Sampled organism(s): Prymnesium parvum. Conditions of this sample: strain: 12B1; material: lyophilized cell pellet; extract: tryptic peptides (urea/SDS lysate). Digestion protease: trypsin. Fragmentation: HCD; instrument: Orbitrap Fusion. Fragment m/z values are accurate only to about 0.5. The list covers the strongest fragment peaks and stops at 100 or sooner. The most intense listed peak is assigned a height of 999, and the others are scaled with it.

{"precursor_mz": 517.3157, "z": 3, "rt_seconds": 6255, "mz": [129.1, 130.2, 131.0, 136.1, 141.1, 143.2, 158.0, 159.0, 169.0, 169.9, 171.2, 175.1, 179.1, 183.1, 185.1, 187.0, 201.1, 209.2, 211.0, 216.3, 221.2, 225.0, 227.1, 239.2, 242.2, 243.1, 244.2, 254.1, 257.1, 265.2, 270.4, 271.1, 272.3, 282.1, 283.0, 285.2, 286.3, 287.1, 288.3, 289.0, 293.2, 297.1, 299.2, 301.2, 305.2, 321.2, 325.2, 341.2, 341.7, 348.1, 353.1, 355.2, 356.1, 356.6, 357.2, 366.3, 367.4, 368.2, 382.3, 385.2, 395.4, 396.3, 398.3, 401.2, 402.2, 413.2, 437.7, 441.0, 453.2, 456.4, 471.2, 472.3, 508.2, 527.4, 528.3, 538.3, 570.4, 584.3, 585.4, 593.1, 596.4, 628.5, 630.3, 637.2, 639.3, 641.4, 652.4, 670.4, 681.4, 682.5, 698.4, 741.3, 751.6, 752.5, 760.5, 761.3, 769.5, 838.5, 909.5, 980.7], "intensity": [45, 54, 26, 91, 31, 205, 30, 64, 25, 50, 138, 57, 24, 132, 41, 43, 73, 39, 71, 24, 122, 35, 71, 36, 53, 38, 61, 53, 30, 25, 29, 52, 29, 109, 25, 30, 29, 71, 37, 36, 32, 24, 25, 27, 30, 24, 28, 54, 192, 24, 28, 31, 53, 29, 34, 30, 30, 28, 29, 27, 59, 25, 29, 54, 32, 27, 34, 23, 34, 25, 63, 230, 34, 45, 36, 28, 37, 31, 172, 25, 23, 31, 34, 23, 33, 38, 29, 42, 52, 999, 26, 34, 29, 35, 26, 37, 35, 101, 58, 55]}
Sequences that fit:
#1 AVALTNAAGVPLAILR (confidence 0.99)
Formula: C70H124N20O19 | Theoretical neutral mass: 1548.9352 Da | Precursor error: -6.4 ppm | Explained intensity: 41% | Bonds covered: 12 of 15 | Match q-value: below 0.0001 | Protein match: Inorganic diphosphatase (AB1Y20_015178, A0AB34JZM8) | Location: 479-494 | Organism: Prymnesium parvum | Order taken from the database: A1-V2, N6-A7
Ion assignments: 682.5 is y6; 472.3 is y4; 143.2 is a2; 341.7 is y6²⁺; 585.4 is y5; 171.2 is b2; 838.5 is y8; 909.5 is y9; 175.1 is y1; 401.2 is y3; 242.2 is b3; 641.4 is b7; 769.5 is b9; 355.2 is b4; 456.4 is b5